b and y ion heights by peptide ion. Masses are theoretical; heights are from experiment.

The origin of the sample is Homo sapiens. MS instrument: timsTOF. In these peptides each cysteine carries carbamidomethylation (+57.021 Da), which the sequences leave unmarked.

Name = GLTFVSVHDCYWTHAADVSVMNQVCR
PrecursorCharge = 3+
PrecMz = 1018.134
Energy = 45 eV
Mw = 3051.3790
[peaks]
1441.644 : 88 y24++
1349.630 : 76 y12
1317.586 : 84 y22++
1268.052 : 73 y21++
1207.556 : 100 y10
1175.001 : 65 y19++
1048.959 : 99 y17++
1030.470 : 86 b18++
993.460 : 14 y8
980.936 : 99 b17++
906.428 : 12 y7
887.904 : 100 b15++
887.412 : 57 y15++
807.360 : 35 y6
676.320 : 78 y5
675.319 : 91 y12++
419.229 : 91 b4

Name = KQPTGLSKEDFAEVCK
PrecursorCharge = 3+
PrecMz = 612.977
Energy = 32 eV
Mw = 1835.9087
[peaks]
1212.557 : 26 y10
997.430 : 42 y8
868.387 : 74 y7
845.909 : 37 b15++
790.885 : 15 y14++
765.894 : 63 b14++
753.360 : 53 y6
742.359 : 44 y13++
716.359 : 48 b13++
712.399 : 15 b7
691.835 : 100 y12++
625.367 : 68 b6
606.292 : 52 y5
535.254 : 26 y4
434.697 : 37 y7++
420.751 : 100 b8++
307.143 : 49 y2

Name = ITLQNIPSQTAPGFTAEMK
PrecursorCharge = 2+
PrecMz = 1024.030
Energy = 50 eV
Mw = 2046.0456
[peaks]
1364.651 : 17 y13
1267.599 : 31 y12
1052.508 : 52 y10
951.460 : 83 y9
880.423 : 33 y8
780.461 : 95 b7
683.409 : 46 b6
579.281 : 60 y5
570.325 : 67 b5
456.282 : 52 b4
328.223 : 77 b3
278.153 : 79 y2
215.139 : 100 b2